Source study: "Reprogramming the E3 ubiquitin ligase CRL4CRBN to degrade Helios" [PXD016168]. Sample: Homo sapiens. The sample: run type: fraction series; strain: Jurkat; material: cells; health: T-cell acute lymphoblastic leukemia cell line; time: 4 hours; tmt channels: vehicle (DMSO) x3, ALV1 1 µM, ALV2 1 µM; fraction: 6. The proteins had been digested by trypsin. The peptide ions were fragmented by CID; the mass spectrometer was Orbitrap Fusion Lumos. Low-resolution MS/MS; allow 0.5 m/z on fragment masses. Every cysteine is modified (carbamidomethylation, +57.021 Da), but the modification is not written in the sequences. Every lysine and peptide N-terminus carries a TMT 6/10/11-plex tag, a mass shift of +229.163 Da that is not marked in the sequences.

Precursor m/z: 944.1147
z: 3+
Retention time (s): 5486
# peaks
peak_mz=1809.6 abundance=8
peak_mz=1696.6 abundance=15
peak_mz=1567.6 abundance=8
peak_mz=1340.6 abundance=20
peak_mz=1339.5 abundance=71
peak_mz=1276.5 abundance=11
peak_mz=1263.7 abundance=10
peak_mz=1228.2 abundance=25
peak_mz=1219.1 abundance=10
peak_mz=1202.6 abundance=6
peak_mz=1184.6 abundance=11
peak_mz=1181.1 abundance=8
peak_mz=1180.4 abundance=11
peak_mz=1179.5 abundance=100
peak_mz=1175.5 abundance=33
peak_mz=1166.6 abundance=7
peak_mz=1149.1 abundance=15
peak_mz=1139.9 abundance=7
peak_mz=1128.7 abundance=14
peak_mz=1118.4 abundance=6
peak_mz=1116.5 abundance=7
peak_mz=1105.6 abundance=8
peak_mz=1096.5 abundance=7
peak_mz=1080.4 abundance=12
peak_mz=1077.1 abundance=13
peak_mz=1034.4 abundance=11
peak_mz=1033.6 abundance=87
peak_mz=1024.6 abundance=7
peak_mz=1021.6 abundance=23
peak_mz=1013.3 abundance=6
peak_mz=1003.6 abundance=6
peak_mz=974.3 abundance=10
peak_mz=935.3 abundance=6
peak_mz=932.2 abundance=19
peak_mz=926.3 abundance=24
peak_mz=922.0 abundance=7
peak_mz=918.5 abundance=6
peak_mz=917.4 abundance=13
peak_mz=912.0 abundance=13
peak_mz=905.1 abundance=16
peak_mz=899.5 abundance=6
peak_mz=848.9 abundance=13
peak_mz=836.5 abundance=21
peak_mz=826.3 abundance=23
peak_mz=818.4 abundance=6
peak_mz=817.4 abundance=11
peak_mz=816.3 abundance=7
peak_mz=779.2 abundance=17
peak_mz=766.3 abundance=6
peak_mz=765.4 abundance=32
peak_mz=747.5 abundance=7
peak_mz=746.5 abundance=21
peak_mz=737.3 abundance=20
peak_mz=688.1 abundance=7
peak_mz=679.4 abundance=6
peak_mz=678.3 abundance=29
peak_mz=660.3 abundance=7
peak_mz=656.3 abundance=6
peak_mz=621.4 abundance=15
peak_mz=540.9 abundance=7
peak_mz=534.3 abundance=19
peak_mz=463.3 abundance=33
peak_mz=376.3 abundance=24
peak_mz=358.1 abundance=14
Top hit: QEDGEEYVCPMELGQASGSASK - 99%
Formula: C112[13C]8H190N28[15N]2O44S2; Bonds covered: 15 of 21; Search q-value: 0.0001; Species: Homo sapiens; Order not fixed by the main ion series: E2-E6, P10-M11, G14-Q15
Assignments: y1 376.3; y2 463.3; y3 534.3; y4 621.4; y5 678.3; y6 765.4; y7 836.5; y9 1021.6; y11 1263.7; y13 2+ 746.5; y14 2+ 826.3; b1 358.1; b6 917.4; b7 1080.4; b7 2+ 540.9; b8 1179.5; b9 1339.5; b11 1567.6; b12 1696.6; b12 2+ 848.9; b16 2+ 1033.6; b17 2+ 1077.1; b18 2+ 1105.6; b19 2+ 1149.1; b20 2+ 1184.6; y5-H2O 660.3; y9-H2O 1003.6; y10-H2O 1116.5; y13-H2O 2+ 737.3; y14-H2O 2+ 817.4; b6-H2O 899.5; b16-H2O 2+ 1024.6; b18-H2O 2+ 1096.5; b20-H2O 2+ 1175.5; b21-H2O 2+ 1219.1; b21 2+ or y21-H2O 2+ 1228.2; y5 13C 679.4; y6 13C 766.3; b6 13C 918.5; b8 13C 1180.4; b9 13C 1340.6